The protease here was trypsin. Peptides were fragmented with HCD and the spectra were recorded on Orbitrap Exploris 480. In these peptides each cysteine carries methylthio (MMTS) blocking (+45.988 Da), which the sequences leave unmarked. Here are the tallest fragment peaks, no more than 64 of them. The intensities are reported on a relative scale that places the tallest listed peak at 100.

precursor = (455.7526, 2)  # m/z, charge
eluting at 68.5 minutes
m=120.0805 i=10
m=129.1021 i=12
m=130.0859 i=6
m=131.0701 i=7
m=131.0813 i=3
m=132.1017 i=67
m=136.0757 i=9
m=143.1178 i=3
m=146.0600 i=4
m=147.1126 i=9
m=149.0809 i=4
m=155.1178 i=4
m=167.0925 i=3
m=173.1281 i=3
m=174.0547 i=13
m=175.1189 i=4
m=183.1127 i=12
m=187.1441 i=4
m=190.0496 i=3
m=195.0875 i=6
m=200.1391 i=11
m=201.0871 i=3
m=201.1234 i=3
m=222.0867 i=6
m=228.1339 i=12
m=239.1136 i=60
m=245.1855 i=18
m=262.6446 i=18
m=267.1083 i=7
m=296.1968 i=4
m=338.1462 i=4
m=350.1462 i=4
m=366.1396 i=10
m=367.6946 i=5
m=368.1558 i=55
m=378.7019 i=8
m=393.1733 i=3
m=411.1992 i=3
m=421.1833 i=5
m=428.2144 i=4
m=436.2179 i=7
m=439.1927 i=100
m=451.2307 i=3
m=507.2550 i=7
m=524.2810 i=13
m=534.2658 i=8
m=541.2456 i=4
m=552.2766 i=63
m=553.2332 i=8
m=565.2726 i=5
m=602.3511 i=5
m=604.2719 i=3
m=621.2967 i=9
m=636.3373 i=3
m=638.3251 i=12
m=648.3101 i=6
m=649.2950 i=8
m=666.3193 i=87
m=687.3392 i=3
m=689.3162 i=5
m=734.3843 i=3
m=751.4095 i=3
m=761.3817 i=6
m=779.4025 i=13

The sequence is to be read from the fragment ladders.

For precursor m/z 455.7526 and charge 2+: neutral mass 909.491 Da.

b series (read from the N-terminus; start 1.007, a proton):
b2 239.1136: +238.1063 = a gap that could be H + T
b3 368.1558: +129.0422 = E
b4 439.1927: +71.0369 = A
b5 552.2766: +113.0839 = L/I
b6 666.3193: +114.0427 = N
b7 779.4025: +113.0832 = L/I
Between the last b ion and the whole peptide (MH+ - H2O): 113.08 = L/I

Partial sequence: [gap 238.1063]EALNLL. L is written for L/I.

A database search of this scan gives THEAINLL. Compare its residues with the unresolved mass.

Gap 238.1063 -> TH (238.107)
Peptide mass: 909.492 Da (calculated).

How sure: firm
Peak annotations:
132.1017: y1
245.1855: y2
239.1136: b2
368.1558: b3
439.1927: b4
552.2766: b5
666.3193: b6
779.4025: b7
350.1462: b3-H2O
421.1833: b4-H2O
534.2658: b5-H2O
648.3101: b6-H2O
649.2950: b6-NH3
411.1992: a4
524.2810: a5
638.3251: a6
751.4095: a7
200.1391: int(IN-CO)
201.0871: int(EA)
228.1339: int(IN)
267.1083: int(HE)
338.1462: int(HEA)
428.2144: int(EAIN)
451.2307: int(HEAI)